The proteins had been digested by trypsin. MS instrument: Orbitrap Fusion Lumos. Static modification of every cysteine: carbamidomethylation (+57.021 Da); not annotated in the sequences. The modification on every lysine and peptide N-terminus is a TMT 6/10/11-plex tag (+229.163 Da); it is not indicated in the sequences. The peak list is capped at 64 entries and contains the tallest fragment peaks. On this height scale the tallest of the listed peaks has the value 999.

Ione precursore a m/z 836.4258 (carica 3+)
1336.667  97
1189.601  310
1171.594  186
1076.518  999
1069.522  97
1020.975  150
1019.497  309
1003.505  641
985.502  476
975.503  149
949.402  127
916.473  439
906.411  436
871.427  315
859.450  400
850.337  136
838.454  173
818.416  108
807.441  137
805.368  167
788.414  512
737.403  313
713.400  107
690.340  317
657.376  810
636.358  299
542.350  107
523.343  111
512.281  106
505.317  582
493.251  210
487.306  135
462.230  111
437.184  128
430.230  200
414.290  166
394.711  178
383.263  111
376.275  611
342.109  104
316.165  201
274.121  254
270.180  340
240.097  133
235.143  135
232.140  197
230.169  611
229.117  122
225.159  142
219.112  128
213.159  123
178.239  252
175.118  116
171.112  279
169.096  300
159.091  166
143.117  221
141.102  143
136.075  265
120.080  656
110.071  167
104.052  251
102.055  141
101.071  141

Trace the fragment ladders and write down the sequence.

Precursor (3+) at m/z 836.4258: neutral mass 2506.256 Da.

For the y series, read from the C-terminus and start from water plus a proton (19.018):
y1 175.118: +156.100 = R
y2 232.140: +57.022 = G
y4 462.230: +230.090 = a mass that would fit E + T, or M + V
y6 690.340: +228.110 = a mass that would fit D + L/I, or E + V, or M + P
y7 805.368: +115.028 = D
y8 906.411: +101.043 = T
y9 1019.497: +113.086 = L/I
y10 1076.518: +57.021 = G
y11 1189.601: +113.083 = L/I
y12 1336.667: +147.066 = F
Last y ion to whole peptide (MH+): 1170.60 = a gap, not read here

From a start of one proton (1.007), the b ions read from the N-terminal end:
b2 414.290: +413.283 = a mass that would fit A + L/I, after taking off the terminal +229.16
b3 542.350: +128.060 = Q
b4 657.376: +115.026 = D
b5 788.414: +131.038 = M
b6 859.450: +71.036 = A
b7 916.473: +57.023 = G
b8 1003.505: +87.032 = S
b10 1171.594: +168.089 = a mass that would fit A + P

The steps fix {413.283}QDMAGS{168.089}FLGLTD{228.110}{230.090}GR, where a mass stands for residues that they leave open. Any L could be I.

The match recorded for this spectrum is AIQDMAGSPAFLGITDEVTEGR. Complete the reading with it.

- (+229.16)-AI: calculated 413.284, observed 413.283
- PA: calculated 168.090, observed 168.089
- EV: calculated 228.111, observed 228.110
- TE: calculated 230.090, observed 230.090
The whole peptide comes to 2506.258 Da, against 2506.256 measured.

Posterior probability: 0.99
Annotation: 101.071 imm. Q, 102.055 imm. E, 104.052 imm. M, 120.080 imm. F, 141.102 PA-CO internal, 143.117 LG-CO internal, 169.096 PA internal, 171.112 LG internal, 175.118 y1, 219.112 AF internal, 229.117 EV internal, 230.169 whole tag, 232.140 y2, 316.165 PAF internal, 414.290 b2, 462.230 y4, 542.350 b3, 657.376 b4, 690.340 y6, 788.414 b5, 805.368 y7, 859.450 b6, 906.411 y8, 916.473 b7, 985.502 b8-H2O, 1003.505 b8, 1019.497 y9, 1076.518 y10, 1171.594 b10, 1189.601 y11, 1336.667 y12